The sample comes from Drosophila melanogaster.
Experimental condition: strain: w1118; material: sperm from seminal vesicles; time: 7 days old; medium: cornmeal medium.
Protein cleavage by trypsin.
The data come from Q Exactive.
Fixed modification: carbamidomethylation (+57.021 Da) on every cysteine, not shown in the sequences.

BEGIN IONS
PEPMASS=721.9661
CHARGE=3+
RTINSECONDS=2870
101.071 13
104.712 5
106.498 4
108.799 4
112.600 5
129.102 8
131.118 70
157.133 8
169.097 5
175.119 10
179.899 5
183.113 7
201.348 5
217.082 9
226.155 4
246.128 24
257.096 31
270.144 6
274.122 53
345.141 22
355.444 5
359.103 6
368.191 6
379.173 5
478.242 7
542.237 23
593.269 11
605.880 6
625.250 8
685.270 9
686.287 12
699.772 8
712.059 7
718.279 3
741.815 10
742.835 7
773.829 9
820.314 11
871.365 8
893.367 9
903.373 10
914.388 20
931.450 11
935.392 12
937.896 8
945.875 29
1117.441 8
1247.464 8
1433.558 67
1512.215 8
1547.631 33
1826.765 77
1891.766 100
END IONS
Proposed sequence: LCSEQLSTQCHYDYGM[+15.9949]R - high, 99%
Formula: C88H134N26O32S3
Monoisotopic mass: 2162.8820 Da
Mass error: -2.5 ppm
Share of listed intensity explained: 44%
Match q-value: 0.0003
Species: Drosophila melanogaster
Assigned peaks:
ion	m/z
y(1)	175.119
y(3)	379.173
y(4)	542.237
y(6)	820.314
y(8)	1117.441
y(11)	1433.558
y(12)++	773.829
y(15)++	945.875
b(2)	274.122
b(14)++	893.367
y(4)-CH4SO	478.242
y(5)-CH4SO	593.269
y(15)-CH4SO	1826.765
a(2)	246.128
int(SEQ)	345.141
Imm-Q	101.071